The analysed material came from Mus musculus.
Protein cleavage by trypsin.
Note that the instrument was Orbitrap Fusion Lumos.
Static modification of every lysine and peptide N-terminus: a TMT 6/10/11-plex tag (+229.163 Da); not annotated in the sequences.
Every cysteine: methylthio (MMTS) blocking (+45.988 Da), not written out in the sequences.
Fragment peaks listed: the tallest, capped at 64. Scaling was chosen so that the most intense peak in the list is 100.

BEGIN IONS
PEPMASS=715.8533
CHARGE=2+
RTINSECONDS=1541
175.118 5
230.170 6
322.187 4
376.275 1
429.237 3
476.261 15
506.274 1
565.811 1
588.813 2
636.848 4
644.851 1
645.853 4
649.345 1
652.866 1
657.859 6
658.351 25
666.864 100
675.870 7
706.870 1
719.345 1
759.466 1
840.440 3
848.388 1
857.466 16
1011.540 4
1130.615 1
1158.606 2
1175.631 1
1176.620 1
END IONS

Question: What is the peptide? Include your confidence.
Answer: VREGADAT[Phospho]FR
Est. probability: 0.99
Other possibilities: none found

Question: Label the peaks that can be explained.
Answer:
175.12	y1
230.17	cleaved tag
322.19	y2
429.24	b6(2+)
476.26	y4-H3PO4
506.27	b8-H3PO4(2+)
666.86	precursor-H3PO4(2+)
719.35	y7-H3PO4
840.44	b6-NH3
848.39	y8-H3PO4
857.47	b6
1011.54	b8-H3PO4
1158.61	b9-H3PO4